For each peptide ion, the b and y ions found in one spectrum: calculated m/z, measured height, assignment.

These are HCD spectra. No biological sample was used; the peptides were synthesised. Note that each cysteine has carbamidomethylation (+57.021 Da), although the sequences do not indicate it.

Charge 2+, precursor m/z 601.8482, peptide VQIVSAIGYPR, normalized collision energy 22
228.1343:100 <b2>
272.1717:16 <y2>
341.2183:49 <b3>
435.2350:11 <y3>
440.2867:20 <b4>
488.2847:3 <y9^2>
492.2565:30 <y4>
527.3188:4 <b5>
552.3140:8 <y10^2>
598.3559:9 <b6>
605.3406:18 <y5>
676.3777:16 <y6>
711.4399:9 <b7>
763.4097:61 <y7>
768.4614:5 <b8>
862.4781:67 <y8>
931.5247:5 <b9>
975.5622:98 <y9>

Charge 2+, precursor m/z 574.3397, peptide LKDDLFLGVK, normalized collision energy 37
147.1128:52 <y1>
242.1863:19 <b2>
246.1812:16 <y2>
303.2027:72 <y3>
357.2133:11 <b3>
416.2867:55 <y4>
472.2402:9 <b4>
517.7977:39 <y9^2>
563.3552:30 <y5>
585.3243:4 <b5>
676.4392:27 <y6>
732.3926:10 <b6>
791.4662:27 <y7>
902.4982:3 <b8>
906.4931:100 <y8>
1034.5880:12 <y9>

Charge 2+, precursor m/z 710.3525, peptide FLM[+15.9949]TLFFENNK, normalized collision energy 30
147.1128:4 <y1>
261.1598:39 <b2>
375.1987:23 <y3>
408.1952:23 <b3>
504.2412:25 <y4>
509.2428:15 <b4>
622.3269:5 <b5>
636.8183:3 <y10^2>
651.3097:45 <y5>
769.3953:2 <b6>
798.3781:100 <y6>
911.4622:33 <y7>
1012.5098:61 <y8>
1159.5452:38 <y9>
1272.6293:2 <y10>

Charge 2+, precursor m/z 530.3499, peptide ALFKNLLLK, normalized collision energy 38
147.1128:100 <y1>
185.1284:55 <b2>
260.1969:61 <y2>
332.1969:5 <b3>
364.7551:10 <y6^2>
373.2809:20 <y3>
438.2893:34 <y7^2>
460.2918:8 <b4>
486.3650:17 <y4>
494.8313:16 <y8^2>
574.3348:22 <b5>
600.4079:65 <y5>
687.4188:53 <b6>
728.5029:72 <y6>
800.5029:16 <b7>
875.5713:72 <y7>

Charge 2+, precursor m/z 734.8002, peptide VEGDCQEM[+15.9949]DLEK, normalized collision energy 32
147.1128:31 <y1>
229.1183:100 <b2>
276.1554:32 <y2>
286.1397:15 <b3>
389.2395:24 <y3>
401.1667:14 <b4>
504.2664:30 <y4>
534.7205:25 <y8^2>
561.1973:3 <b5>
592.2339:3 <y9^2>
620.7446:5 <y10^2>
651.3018:37 <y5>
685.2659:9 <y11^2>
689.2559:3 <b6>
780.3444:57 <y6>
818.2985:4 <b7>
908.4030:29 <y7>
965.3339:5 <b8>
1068.4336:32 <y8>
1080.3608:5 <b9>
1183.4606:13 <y9>
1240.4821:94 <y10>
1369.5247:13 <y11>

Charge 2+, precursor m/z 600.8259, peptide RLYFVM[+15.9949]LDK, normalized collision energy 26
147.1128:63 <y1>
262.1397:60 <y2>
375.2238:43 <y3>
413.7177:35 <b6^2>
433.2558:13 <b3>
522.2592:18 <y4>
580.3242:17 <b4>
679.3926:66 <b5>
826.4280:50 <b6>
939.5121:47 <b7>
1054.5391:100 <b8>

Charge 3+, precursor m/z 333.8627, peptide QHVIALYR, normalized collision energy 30
175.1190:36 <y1>
183.1002:1 <b3^2>
266.1248:8 <b2>
338.1823:35 <y2>
365.1932:33 <b3>
451.2664:41 <y3>
478.2773:3 <b4>
522.3035:100 <y4>
549.3143:3 <b5>
635.3875:78 <y5>

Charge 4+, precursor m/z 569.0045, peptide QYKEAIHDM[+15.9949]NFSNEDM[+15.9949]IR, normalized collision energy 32
175.1190:36 <y1>
218.1228:2 <y3^2>
275.1370:4 <b4^2>
275.6363:6 <y4^2>
288.2030:37 <y2>
292.1292:7 <b2>
397.1791:4 <y6^2>
435.2384:46 <y3>
532.2367:9 <b13^3>
549.2667:5 <b4>
550.2654:88 <y4>
566.7582:16 <b9^2>
575.2509:4 <b14^3>
620.3038:4 <b5>
623.7797:100 <b10^2>
661.2963:12 <y16^3>
679.3079:53 <y5>
697.3139:22 <b11^2>
740.8299:9 <b12^2>
793.3509:52 <y6>
797.8514:6 <b13^2>
880.3829:15 <y7>